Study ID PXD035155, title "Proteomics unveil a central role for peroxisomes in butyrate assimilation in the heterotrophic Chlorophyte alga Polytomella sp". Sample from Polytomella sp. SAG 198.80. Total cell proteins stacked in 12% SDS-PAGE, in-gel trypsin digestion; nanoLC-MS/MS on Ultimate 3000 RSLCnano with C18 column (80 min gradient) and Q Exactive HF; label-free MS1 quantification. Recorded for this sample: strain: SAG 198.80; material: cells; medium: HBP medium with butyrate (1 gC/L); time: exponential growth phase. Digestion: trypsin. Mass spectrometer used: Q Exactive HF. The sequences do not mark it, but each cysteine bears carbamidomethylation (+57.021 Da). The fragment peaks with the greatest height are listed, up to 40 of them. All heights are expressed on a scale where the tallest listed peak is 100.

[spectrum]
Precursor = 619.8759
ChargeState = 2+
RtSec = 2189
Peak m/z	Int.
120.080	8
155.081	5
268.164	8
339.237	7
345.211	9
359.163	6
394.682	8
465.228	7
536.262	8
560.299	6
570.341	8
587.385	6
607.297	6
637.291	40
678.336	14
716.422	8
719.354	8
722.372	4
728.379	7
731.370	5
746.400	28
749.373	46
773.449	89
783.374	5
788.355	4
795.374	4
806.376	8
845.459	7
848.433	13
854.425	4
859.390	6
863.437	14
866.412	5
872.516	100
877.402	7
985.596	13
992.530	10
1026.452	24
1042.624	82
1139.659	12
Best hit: VPGIVGEITVVR (confident)
Modifications: none; Chemical formula: C56H99N15O16; Calculated mass: 1237.7394 Da; Matched intensity: 48%; Cleavages seen: 7 of 11; From protein: EVE domain-containing protein (PPAR00522_LOCUS19699, A0A7S0VGA9); Precursor neutral mass: 1237.737 Da; Stretches of unproven order: I8-R12
Marked peaks: internal-PG 155.081, internal-PGI 268.164, y11^2+ 570.341, y5 587.385, y6 716.422, y7 773.449, y8 872.516, y9 985.596, y10 1042.624
Likely co-fragmented peptide: M[Oxidation]SGVATATAAMVAAAASSGSK [z=3] - y5 465.228, y6 536.262, y8 678.336, y9 749.373, b10 877.402